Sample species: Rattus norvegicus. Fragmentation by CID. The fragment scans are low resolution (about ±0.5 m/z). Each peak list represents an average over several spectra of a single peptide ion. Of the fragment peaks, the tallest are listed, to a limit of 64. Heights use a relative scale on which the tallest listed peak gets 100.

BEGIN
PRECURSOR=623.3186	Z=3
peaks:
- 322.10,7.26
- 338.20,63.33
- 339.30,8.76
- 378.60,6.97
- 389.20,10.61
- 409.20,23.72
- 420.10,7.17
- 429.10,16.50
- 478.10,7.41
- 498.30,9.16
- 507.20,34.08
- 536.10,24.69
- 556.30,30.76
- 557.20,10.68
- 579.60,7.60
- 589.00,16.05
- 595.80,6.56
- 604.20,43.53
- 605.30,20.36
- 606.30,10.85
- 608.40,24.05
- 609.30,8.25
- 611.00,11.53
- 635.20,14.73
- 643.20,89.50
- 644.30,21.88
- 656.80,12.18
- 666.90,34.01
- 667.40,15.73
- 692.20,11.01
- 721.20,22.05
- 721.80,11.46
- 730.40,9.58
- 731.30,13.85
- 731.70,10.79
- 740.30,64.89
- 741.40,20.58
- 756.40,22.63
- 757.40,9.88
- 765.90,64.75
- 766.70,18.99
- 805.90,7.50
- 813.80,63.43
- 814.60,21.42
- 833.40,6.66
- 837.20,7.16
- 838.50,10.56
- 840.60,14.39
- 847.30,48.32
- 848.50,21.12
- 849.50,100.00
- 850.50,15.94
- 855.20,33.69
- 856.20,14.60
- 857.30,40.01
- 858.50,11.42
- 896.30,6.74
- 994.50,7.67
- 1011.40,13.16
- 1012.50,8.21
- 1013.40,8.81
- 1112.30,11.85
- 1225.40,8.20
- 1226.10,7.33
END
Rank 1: GLAFFVGYGVTLSM[+15.9949]AYR (prob. 99%)
Modified residues: oxidation on M14
Monoisotopic mass: 1866.9338 Da
Share of listed intensity explained: 73%
Backbone bonds with an ion: 14 of 16
From protein: Microsomal glutathione S-transferase 1 (Mgst1, P08011)
Location: 131-147
Protein's organism: Rattus norvegicus
Residues the ladder does not order: G1-L2, G9-V10
Peak labels: y5++ 322.10, y2 338.20, y6++ 378.60, b4 389.20, y3 409.20, y9++ 507.20, b5 536.10, y4 556.30, y4 isotope 557.20, y10-H2O++ 579.60, y10++ 589.00, b12-H2O++ 604.20, y11-H2O++ 608.40, b6 635.20, y5 643.20, y5 isotope 644.30, b13++ 656.80, y12++ 666.90, b7 692.20, b14++ 730.40, y13++ 740.30, y6 756.40, y6 isotope 757.40, b15++ 765.90, y14++ 813.80, b16-H2O++ 838.50, b16++ 847.30, y15++ 849.50, b8 855.20, b8 isotope 856.20, y7 857.30, b10 1011.40, b10 isotope 1012.50, y9 1013.40